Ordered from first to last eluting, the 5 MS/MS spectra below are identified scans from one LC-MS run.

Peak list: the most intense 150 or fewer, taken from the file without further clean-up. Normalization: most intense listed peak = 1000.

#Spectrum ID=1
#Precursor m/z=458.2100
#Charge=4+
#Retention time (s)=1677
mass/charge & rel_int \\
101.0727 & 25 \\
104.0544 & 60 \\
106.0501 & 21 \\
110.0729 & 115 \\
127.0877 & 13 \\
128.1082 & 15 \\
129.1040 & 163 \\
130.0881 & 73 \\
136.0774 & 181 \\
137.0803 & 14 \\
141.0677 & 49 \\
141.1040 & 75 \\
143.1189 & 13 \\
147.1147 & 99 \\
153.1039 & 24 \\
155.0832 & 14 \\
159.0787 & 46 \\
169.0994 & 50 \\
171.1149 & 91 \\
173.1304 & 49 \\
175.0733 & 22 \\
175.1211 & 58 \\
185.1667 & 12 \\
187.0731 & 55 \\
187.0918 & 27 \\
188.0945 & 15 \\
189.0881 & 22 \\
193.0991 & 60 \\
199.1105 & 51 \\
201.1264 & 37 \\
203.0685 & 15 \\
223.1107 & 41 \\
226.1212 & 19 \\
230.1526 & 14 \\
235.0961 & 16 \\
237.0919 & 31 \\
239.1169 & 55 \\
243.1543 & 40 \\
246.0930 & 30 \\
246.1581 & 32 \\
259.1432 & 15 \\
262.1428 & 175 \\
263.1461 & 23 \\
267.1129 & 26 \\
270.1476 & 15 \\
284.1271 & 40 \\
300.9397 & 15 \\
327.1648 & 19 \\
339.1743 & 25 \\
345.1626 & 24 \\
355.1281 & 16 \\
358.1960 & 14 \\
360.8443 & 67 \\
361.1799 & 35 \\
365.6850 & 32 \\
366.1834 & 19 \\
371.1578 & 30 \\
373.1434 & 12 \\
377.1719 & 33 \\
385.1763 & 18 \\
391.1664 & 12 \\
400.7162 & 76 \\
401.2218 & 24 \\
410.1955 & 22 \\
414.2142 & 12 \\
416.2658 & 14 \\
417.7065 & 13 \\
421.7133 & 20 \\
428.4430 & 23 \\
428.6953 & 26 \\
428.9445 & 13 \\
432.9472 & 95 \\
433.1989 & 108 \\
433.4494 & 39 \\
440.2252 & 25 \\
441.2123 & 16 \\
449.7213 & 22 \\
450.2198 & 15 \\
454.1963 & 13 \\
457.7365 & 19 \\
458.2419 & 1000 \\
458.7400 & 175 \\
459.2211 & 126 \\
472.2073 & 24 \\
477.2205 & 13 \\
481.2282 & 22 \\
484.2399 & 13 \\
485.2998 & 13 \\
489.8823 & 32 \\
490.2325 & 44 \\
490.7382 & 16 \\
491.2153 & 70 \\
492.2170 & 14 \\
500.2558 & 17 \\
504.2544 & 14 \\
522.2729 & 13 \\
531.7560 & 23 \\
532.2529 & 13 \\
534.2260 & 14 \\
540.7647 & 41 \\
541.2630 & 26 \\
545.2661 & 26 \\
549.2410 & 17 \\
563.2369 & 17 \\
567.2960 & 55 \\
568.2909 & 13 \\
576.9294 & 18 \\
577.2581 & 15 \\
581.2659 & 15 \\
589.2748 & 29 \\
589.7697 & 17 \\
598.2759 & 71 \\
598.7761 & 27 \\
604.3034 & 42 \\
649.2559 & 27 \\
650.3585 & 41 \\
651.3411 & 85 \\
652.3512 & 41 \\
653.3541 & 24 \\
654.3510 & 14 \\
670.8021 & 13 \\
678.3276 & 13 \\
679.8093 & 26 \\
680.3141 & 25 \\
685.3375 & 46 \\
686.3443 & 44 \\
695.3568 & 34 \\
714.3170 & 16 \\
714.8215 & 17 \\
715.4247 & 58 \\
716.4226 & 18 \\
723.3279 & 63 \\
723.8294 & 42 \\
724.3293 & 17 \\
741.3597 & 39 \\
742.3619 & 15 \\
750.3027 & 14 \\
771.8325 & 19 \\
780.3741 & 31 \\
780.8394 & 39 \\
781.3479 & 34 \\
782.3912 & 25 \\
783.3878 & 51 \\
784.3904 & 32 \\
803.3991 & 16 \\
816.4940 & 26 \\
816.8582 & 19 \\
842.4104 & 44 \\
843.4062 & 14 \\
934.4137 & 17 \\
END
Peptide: TPADSYDTHTHLNDDK
Estimated confidence: secure, 99%
Formula: C76H112N22O31; Calculated mass: 1828.7864 Da; Error: +13.4 ppm
Fragment ions:
- y1, 147.1147
- y2, 262.1428
- y3, 377.1719
- y3 2+, 189.0881
- y4, 491.2153
- y5, 604.3034
- y6, 741.3597
- y7, 842.4104
- y7 2+, 421.7133
- y8 2+, 490.2325
- y8 3+, 327.1648
- y9 2+, 540.7647
- y9 3+, 360.8443
- y10 2+, 598.2759
- y11 2+, 679.8093
- y12 2+, 723.3279
- y13 2+, 780.8394
- y15 3+, 576.9294
- y15 4+, 432.9472
- b2, 199.1105
- b3, 270.1476
- b4, 385.1763
- b5, 472.2073
- b7, 750.3027
- y1-H2O, 129.1040
- y1-NH3, 130.0881
- y8-H2O 2+, 481.2282
- y9-H2O 2+, 531.7560
- y10-H2O 2+, 589.2748
- y11-H2O 2+, 670.8021
- y12-H2O 2+, 714.3170
- y12-NH3 2+, 714.8215
- y13-H2O 2+, 771.8325
- b5-H2O, 454.1963
- a2, 171.1149
- internal PAD, 284.1271
- internal PADS, 371.1578
- internal PADSY, 534.2260
- internal PADSYD, 649.2559
- immonium H, 110.0729
- immonium Y, 136.0774
- immonium Y 13C, 137.0803
- y2 13C, 263.1461
- y9 3+ 13C, 361.1799
- y15 4+ 13C, 433.1989
- y15 4+ 13C2, 433.4494
- y8 2+ 13C, 490.7382
- y4 13C, 492.2170
- y9-H2O 2+ 13C, 532.2529
- y9 2+ 13C, 541.2630
- y10 2+ 13C, 598.7761
- y11 2+ 13C, 680.3141
- y12 2+ 13C, 723.8294
- y12 2+ 13C2, 724.3293
- y6 13C, 742.3619
- y13 2+ 13C, 781.3479
- y7 13C, 843.4062

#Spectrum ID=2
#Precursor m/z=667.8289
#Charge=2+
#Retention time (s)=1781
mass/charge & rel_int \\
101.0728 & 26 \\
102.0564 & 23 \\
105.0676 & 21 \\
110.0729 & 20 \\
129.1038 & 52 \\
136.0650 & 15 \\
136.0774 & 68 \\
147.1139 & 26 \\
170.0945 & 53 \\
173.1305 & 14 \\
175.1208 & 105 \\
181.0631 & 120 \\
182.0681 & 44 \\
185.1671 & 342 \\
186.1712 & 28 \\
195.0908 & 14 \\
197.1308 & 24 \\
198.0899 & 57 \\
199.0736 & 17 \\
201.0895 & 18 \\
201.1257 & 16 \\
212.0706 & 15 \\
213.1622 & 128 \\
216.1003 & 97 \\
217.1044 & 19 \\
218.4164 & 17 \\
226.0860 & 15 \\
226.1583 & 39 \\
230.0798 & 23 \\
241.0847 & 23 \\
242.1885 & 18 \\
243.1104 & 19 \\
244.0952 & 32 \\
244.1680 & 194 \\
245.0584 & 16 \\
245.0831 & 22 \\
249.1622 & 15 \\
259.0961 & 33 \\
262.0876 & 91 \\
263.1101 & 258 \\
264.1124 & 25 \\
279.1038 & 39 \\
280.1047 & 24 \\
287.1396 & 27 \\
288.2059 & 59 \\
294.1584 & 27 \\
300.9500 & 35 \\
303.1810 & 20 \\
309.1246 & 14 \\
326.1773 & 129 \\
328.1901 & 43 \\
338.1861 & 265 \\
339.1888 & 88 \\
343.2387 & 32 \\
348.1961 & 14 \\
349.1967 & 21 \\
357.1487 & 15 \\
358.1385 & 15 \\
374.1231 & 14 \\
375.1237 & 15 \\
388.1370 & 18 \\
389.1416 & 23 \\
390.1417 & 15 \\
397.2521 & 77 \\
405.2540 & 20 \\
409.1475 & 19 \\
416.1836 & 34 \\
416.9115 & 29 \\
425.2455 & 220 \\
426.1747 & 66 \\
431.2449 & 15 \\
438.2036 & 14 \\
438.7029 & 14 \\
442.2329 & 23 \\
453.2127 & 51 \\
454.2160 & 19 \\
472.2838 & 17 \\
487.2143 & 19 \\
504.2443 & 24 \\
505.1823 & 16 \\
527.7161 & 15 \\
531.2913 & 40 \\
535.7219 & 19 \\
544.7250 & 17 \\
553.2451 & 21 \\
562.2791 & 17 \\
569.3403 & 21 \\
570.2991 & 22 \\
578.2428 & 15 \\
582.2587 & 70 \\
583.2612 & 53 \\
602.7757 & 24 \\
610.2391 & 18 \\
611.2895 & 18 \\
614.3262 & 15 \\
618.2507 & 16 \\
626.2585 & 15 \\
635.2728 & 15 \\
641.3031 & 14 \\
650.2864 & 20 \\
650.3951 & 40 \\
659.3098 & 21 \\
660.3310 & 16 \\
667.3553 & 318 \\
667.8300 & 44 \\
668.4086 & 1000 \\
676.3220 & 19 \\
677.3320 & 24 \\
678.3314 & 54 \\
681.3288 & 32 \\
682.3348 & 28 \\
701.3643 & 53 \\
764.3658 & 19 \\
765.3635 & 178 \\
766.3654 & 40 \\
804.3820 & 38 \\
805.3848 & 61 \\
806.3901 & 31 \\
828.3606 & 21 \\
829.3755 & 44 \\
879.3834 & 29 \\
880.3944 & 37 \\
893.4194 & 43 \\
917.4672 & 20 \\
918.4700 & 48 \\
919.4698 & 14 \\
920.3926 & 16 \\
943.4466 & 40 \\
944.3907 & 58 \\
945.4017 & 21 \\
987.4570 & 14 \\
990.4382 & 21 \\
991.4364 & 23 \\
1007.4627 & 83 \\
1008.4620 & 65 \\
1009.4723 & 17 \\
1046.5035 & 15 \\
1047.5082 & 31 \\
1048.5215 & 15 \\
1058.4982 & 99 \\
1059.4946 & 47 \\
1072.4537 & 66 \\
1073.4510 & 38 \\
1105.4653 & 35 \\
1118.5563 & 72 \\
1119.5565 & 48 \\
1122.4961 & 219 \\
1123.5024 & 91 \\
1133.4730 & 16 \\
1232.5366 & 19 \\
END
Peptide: IVDNQSM[+15.9949]NELR
Estimated confidence: secure, 99%
Formula: C53H91N17O21S; Calculated mass: 1333.6296 Da; Error: +10.2 ppm
Fragment ions:
- y1, 175.1208
- y2, 288.2059
- y4, 531.2913
- y5, 678.3314
- y6, 765.3635
- y7, 893.4194
- y8, 1007.4627
- y9, 1122.4961
- y10 2+, 611.2895
- b2, 213.1622
- b3, 328.1901
- b4, 442.2329
- b5, 570.2991
- y6-CH4SO, 701.3643
- y7-NH3 2+, 438.7029
- y8-NH3, 990.4382
- y9-CH4SO, 1058.4982
- y9-NH3, 1105.4653
- y10-NH3 2+, 602.7757
- a2, 185.1671
- p-NH3 2+, 659.3098
- p 2+, 667.8300
- internal DNQ, 358.1385
- immonium Q, 101.0728
- immonium E, 102.0564
- a2 13C, 186.1712
- y6 13C, 766.3654
- y8-NH3 13C, 991.4364
- y8 13C, 1008.4620
- y8 13C2, 1009.4723
- y9-CH4SO 13C, 1059.4946
- y9 13C, 1123.5024
Looks chimeric with: SQAEIQNMQQR, 2+, precursor 666.83. Ions: b2 216.1003, b3 287.1396, y2 303.1810, b4 416.1836, y4 562.2791, y5 676.3220, y6 804.3820, y7 917.4672

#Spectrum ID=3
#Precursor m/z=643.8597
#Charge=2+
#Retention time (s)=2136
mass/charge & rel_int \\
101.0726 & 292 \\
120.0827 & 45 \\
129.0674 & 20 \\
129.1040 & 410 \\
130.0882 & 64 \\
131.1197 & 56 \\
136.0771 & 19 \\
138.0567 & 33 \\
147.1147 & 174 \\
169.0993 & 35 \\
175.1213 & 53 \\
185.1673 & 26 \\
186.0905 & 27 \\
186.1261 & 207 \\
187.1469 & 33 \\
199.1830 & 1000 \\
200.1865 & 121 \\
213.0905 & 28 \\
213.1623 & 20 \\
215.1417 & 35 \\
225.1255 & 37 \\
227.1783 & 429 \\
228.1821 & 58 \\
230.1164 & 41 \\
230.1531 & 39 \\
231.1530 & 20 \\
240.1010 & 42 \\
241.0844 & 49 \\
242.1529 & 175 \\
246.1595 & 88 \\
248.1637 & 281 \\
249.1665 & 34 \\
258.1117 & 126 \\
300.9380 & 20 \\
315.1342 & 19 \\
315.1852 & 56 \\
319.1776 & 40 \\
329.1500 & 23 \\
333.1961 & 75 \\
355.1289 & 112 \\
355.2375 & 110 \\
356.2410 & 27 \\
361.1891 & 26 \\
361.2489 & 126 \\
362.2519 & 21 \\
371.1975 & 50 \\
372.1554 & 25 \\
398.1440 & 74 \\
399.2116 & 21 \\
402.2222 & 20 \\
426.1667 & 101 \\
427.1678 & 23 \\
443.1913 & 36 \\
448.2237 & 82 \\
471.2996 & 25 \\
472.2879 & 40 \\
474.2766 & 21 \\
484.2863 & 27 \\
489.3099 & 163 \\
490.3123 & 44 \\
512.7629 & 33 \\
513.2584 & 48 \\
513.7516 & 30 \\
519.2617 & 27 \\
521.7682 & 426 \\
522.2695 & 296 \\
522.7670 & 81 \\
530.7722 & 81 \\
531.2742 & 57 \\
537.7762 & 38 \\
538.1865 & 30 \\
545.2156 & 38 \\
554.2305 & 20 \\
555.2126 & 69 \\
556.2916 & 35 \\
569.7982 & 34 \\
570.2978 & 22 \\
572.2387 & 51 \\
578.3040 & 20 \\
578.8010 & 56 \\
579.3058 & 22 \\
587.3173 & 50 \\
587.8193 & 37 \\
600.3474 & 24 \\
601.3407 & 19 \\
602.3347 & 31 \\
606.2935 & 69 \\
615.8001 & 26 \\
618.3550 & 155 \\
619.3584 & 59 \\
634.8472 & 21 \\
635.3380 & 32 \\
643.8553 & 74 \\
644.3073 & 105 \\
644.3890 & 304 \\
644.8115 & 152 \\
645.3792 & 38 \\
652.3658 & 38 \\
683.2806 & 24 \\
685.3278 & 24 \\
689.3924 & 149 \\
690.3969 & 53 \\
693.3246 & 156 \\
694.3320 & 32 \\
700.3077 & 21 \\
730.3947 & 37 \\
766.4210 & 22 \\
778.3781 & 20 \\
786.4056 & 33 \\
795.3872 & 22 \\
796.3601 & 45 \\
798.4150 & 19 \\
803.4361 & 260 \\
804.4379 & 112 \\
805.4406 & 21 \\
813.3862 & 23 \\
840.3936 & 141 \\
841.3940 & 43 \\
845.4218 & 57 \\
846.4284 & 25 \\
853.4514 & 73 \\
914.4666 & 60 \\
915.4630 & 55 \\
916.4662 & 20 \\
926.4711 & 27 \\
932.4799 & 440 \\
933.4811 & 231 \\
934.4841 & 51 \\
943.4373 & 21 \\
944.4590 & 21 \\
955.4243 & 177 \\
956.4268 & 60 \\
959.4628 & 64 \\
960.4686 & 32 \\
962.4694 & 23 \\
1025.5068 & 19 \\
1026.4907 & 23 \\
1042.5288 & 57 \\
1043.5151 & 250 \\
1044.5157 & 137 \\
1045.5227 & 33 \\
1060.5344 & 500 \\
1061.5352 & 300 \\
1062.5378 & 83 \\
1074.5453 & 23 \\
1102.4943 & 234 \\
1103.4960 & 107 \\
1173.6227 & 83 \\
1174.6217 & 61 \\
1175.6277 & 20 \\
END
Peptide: ILQENAEQITK
Estimated confidence: secure, 99%
Formula: C55H95N15O20; Calculated mass: 1285.6878 Da; Error: +13.3 ppm
Fragment ions:
- y1, 147.1147
- y2, 248.1637
- y3, 361.2489
- y4, 489.3099
- y5, 618.3550
- y6, 689.3924
- y7, 803.4361
- y7 2+, 402.2222
- y8, 932.4799
- y9, 1060.5344
- y9 2+, 530.7722
- y10, 1173.6227
- y10 2+, 587.3173
- b2, 227.1783
- b3, 355.2375
- b4, 484.2863
- b7, 798.4150
- b8, 926.4711
- y1-H2O, 129.1040
- y1-NH3, 130.0882
- y2-H2O, 230.1531
- y4-H2O, 471.2996
- y5-H2O, 600.3474
- y7-NH3, 786.4056
- y8-H2O, 914.4666
- y9-H2O, 1042.5288
- y9-NH3, 1043.5151
- y9-H2O 2+, 521.7682
- y10-NH3 2+, 578.8010
- a2, 199.1830
- p 2+, 643.8553
- internal NA, 186.0905
- internal IT-CO, 187.1469
- internal IT, 215.1417
- internal QE-CO, 230.1164
- internal QE-H2O, 240.1010
- internal LQ, 242.1529
- internal QE, 258.1117
- internal ENA, 315.1342
- internal AEQ, 329.1500
- internal LQE, 371.1975
- internal QEN, 372.1554
- internal QENA, 443.1913
- immonium Q, 101.0726
- a2 13C, 200.1865
- b2 13C, 228.1821
- y2 13C, 249.1665
- b3 13C, 356.2410
- y3 13C, 362.2519
- y4 13C, 490.3123
- y9-H2O 2+ 13C, 522.2695
- y9-H2O 2+ 13C2, 522.7670
- y9 2+ 13C, 531.2742
- y10-NH3 2+ 13C, 579.3058
- y10 2+ 13C, 587.8193
- y5 13C, 619.3584
- y6 13C, 690.3969
- y7 13C, 804.4379
- y7 13C2, 805.4406
- y8-H2O 13C, 915.4630
- y8-H2O 13C2, 916.4662
- y8 13C, 933.4811
- y8 13C2, 934.4841
- y9-NH3 13C, 1044.5157
- y9-NH3 13C2, 1045.5227
- y9 13C, 1061.5352
- y9 13C2, 1062.5378
- y10 13C, 1174.6217
- y10 13C2, 1175.6277

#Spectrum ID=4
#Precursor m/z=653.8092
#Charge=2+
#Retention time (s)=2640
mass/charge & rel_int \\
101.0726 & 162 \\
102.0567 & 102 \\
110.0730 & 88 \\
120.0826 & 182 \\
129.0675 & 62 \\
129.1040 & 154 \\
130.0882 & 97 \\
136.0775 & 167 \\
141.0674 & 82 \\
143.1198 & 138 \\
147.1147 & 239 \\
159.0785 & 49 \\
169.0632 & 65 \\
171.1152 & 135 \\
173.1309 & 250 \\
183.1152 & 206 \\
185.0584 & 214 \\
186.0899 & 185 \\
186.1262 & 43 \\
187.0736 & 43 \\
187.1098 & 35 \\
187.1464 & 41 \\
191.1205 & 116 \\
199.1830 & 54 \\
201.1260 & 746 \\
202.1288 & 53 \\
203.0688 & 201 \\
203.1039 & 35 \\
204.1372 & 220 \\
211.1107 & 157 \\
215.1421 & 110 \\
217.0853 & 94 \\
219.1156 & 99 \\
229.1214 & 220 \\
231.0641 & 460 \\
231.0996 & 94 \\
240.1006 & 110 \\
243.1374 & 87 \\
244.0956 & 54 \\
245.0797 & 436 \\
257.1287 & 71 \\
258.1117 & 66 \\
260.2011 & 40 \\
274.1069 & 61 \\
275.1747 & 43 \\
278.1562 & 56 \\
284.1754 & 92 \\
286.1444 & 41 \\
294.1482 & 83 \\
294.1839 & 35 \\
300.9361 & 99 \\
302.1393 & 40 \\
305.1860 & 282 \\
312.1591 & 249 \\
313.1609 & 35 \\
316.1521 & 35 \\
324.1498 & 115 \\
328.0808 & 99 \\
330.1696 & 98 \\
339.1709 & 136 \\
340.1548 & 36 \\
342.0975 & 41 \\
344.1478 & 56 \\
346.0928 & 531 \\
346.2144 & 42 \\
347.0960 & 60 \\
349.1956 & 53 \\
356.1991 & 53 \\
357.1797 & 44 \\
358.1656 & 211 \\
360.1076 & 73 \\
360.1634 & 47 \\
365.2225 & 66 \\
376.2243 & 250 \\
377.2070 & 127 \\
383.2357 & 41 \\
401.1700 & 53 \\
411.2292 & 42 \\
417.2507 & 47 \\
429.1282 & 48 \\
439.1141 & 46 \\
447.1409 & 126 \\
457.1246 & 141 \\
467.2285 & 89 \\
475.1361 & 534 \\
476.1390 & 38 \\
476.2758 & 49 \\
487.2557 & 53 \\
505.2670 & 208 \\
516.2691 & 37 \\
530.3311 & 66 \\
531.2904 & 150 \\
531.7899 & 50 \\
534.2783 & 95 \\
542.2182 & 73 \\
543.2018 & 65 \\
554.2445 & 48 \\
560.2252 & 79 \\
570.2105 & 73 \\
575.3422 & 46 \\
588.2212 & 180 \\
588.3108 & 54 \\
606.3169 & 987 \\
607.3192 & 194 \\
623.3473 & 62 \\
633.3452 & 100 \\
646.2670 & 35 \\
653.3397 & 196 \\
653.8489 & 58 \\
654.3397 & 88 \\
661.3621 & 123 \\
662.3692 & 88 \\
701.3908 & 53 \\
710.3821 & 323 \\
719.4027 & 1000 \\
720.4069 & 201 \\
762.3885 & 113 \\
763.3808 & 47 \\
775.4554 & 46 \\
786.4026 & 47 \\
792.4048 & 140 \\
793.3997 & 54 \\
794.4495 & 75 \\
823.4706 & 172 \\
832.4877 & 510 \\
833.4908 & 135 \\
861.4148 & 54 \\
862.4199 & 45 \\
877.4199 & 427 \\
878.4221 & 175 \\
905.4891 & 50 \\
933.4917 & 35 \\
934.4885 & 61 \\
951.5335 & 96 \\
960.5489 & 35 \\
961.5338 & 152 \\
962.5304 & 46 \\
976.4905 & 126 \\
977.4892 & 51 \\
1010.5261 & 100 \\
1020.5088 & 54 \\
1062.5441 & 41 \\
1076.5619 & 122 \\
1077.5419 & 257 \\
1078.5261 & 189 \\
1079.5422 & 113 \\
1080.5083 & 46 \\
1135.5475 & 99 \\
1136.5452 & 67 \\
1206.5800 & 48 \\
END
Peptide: DDDELITEATGK
Estimated confidence: probable, 90%
Formula: C53H87N13O25; Calculated mass: 1305.5936 Da; Error: +7.8 ppm
Fragment ions:
- y1, 147.1147
- y2, 204.1372
- y3, 305.1860
- y4, 376.2243
- y5, 505.2670
- y6, 606.3169
- y7, 719.4027
- y8, 832.4877
- y9, 961.5338
- y10, 1076.5619
- b2, 231.0641
- b3, 346.0928
- b4, 475.1361
- b5, 588.2212
- y1-H2O, 129.1040
- y1-NH3, 130.0882
- y2-H2O, 186.1262
- y2-NH3, 187.1098
- y5-H2O, 487.2557
- y6-H2O, 588.3108
- y7-H2O, 701.3908
- b3-H2O, 328.0808
- b4-H2O, 457.1246
- b5-H2O, 570.2105
- a2, 203.0688
- a4, 447.1409
- a5, 560.2252
- internal TEA, 302.1393
- internal DEL-H2O, 340.1548
- internal DDE-H2O, 342.0975
- internal DEL, 358.1656
- internal DDE, 360.1076
- immonium E, 102.0567
- b3 13C, 347.0960
- b4 13C, 476.1390
- y6 13C, 607.3192
- y7 13C, 720.4069
- y8 13C, 833.4908
- y9 13C, 962.5304

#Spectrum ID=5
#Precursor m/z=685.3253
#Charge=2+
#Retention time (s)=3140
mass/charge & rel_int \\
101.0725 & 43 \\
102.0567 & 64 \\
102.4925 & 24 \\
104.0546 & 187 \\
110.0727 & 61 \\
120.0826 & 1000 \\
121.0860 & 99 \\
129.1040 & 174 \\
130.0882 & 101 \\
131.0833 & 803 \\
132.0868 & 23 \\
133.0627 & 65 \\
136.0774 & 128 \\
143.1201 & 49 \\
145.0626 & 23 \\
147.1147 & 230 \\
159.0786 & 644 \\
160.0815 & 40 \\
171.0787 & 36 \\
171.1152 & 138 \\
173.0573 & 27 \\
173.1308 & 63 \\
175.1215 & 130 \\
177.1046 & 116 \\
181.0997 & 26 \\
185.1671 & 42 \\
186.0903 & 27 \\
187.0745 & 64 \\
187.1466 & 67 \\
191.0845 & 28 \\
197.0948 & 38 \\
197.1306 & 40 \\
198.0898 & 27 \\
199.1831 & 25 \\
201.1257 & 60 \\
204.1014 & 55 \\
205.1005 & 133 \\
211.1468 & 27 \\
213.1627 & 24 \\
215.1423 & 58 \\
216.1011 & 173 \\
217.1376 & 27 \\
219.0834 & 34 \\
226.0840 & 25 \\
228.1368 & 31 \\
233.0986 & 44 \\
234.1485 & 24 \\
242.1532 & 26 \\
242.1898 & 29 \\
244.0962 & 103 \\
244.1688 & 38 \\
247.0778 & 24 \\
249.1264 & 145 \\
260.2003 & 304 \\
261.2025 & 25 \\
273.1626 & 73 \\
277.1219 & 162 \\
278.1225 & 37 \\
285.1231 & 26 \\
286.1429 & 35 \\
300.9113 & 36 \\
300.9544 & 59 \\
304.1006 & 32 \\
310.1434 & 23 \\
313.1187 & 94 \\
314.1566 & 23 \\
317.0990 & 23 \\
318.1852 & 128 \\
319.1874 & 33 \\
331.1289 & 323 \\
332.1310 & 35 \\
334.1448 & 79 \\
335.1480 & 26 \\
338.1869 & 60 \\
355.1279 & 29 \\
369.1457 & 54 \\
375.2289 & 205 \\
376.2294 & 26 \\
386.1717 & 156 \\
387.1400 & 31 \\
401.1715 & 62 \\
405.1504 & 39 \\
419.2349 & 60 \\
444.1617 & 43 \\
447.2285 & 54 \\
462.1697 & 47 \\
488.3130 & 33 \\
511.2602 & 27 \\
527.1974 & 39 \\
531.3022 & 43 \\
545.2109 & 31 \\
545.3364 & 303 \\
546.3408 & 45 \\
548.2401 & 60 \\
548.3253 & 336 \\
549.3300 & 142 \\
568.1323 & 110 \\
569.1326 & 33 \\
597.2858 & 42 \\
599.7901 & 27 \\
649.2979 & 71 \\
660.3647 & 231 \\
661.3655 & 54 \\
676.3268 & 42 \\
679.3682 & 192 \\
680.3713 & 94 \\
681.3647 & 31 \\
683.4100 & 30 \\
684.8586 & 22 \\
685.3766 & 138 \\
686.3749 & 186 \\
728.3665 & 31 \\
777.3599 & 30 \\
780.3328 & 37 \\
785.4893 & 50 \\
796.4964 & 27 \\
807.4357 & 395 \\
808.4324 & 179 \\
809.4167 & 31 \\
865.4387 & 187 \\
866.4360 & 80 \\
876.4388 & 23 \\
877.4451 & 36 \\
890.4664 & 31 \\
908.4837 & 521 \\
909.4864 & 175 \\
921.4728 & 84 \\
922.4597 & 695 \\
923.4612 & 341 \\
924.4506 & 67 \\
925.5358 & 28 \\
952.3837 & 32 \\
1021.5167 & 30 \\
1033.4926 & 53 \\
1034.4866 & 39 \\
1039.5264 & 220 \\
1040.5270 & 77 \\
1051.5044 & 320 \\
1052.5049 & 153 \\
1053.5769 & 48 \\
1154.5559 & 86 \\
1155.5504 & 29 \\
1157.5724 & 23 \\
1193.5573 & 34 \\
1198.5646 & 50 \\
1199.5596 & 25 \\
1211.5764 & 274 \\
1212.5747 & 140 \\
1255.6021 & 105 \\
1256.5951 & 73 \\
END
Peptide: SAGDMTFDGIDIK
Estimated confidence: secure, 99%
Formula: C58H92N14O22S; Calculated mass: 1368.6231 Da; Error: +9.4 ppm; Protein: ABC transporter ATP-binding protein (C122C_1874, A0ABP2AZ66); Residues: 388-400
Fragment ions:
- y1, 147.1147
- y2, 260.2003
- y3, 375.2289
- y4, 488.3130
- y5, 545.3364
- y6, 660.3647
- y7, 807.4357
- y8, 908.4837
- y9, 1039.5264
- y10, 1154.5559
- y11, 1211.5764
- b2, 159.0786
- b3, 216.1011
- b4, 331.1289
- b5, 462.1697
- y1-H2O, 129.1040
- y1-NH3, 130.0882
- y2-H2O, 242.1898
- y8-H2O, 890.4664
- y9-H2O, 1021.5167
- y9-H2O 2+, 511.2602
- y11-H2O, 1193.5573
- y11-H2O 2+, 597.2858
- b3-H2O, 198.0898
- b4-H2O, 313.1187
- b5-H2O, 444.1617
- b6-H2O, 545.2109
- a2, 131.0833
- p-H2O 2+, 676.3268
- internal GD-CO, 145.0626
- internal GD, 173.0573
- internal DM-CO, 219.0834
- internal MT, 233.0986
- internal AGD, 244.0962
- internal DM, 247.0778
- internal TF, 249.1264
- internal DGI, 286.1429
- internal GDM, 304.1006
- internal DGID, 401.1715
- internal GDMT, 405.1504
- immonium M, 104.0546
- immonium F, 120.0826
- immonium F 13C, 121.0860
- a2 13C, 132.0868
- b2 13C, 160.0815
- y2 13C, 261.2025
- b4 13C, 332.1310
- y3 13C, 376.2294
- y5 13C, 546.3408
- y6 13C, 661.3655
- y7 13C, 808.4324
- y8 13C, 909.4864
- y9 13C, 1040.5270
- y10 13C, 1155.5504
- y11 13C, 1212.5747
Looks chimeric with: LGFEGGQMPLYR, 2+, precursor 684.35. Ions: b2 171.1152, y1 175.1215, b3 318.1852, y2 338.1869, b4 447.2285, y4 548.3253, y5 679.3682, y8 921.4728

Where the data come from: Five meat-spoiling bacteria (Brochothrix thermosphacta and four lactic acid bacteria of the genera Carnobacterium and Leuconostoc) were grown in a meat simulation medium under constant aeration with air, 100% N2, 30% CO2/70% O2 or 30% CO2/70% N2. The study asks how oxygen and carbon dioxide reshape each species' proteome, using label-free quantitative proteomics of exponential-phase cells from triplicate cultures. The sample: material: bacterial cells; medium: meat simulation medium; time: exponential growth phase. Protein cleavage by trypsin. Data were collected with HCD fragmentation on Q Exactive HF-X.